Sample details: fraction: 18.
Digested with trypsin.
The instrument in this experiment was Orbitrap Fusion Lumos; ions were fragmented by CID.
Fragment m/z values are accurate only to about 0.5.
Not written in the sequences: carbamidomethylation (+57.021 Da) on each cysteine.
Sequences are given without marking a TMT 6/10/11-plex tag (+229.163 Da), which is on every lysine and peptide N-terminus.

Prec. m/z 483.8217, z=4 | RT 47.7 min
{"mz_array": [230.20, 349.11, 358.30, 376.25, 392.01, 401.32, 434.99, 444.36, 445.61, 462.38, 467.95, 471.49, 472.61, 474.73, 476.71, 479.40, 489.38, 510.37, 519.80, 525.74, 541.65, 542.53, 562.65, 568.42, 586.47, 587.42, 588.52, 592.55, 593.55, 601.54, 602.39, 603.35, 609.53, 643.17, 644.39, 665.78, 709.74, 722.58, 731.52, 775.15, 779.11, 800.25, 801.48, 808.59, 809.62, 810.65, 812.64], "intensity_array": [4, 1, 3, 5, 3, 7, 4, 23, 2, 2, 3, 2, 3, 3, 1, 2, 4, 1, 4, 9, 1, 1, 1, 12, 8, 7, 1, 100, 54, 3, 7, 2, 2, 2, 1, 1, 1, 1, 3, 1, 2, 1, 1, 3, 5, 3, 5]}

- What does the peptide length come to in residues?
  A total of 8 residues.

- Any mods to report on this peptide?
  No, none.

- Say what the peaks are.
  376.25 is y1, 444.36 is b5+++, 489.38 is y2, 525.74 is y7+++, 592.55 is b4-H2O++, 601.54 is b4++, 602.39 is y3, 603.35 is y3 13C, 731.52 is y4

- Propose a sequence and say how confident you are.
  QKKEEILK (very strong, 99%)

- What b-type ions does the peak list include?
  b4 and b5.

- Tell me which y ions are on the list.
  y1, y2, y3, y4 and y7.

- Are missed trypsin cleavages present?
  The count is 2, after K2 and K3.

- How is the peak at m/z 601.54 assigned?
  The ion observed at m/z 601.54 is b4++. It represents the first 4 residues (QKKE), charge 2+.